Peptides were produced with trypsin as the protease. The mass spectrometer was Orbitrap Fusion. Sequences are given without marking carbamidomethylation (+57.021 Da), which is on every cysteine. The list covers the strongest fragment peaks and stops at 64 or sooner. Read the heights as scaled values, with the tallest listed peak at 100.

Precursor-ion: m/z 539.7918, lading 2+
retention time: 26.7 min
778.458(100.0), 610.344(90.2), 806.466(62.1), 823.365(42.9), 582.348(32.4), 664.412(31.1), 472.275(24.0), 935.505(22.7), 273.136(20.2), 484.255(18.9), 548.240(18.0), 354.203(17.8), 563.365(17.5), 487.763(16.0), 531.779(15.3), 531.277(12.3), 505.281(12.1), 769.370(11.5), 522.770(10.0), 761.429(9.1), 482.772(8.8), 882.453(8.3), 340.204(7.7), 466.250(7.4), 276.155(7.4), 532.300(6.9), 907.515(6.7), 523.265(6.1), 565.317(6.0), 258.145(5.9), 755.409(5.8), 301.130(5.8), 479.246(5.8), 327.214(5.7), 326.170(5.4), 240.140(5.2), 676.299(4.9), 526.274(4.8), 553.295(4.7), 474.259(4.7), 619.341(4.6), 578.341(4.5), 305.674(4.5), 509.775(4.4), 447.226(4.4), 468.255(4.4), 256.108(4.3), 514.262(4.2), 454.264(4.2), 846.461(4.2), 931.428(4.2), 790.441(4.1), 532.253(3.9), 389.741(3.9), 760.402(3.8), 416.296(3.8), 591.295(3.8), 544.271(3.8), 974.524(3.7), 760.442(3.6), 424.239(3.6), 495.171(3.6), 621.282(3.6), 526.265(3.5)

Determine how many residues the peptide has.
Length: 8 residues.

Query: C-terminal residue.
It is arginine (R).

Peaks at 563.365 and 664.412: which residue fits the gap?
A residue mass of 101.048, that of threonine (T), matches the observed gap of 101.047.

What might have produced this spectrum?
{"NWNTFLKR": "confident"}

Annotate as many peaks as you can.
ion	m/z
y3+	416.296
y4+	563.365
y5+	664.412
y6+	778.458
y7++	482.772
b2+	301.130
y6-H2O+	760.442
y6-NH3+	761.429
y7-NH3++	474.259
a2+	273.136
parent-NH3++	531.277
parent-NH3++ M+1	531.779

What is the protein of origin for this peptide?
CTP synthase (pyrG, A0A444VUG9, Flavobacterium anhuiense), residues 279 to 286.

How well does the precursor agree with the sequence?
The m/z should be 539.7933 in theory, so the error is -2.7 ppm.

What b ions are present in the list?
b2.

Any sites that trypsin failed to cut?
Missed sites: 1, after K7.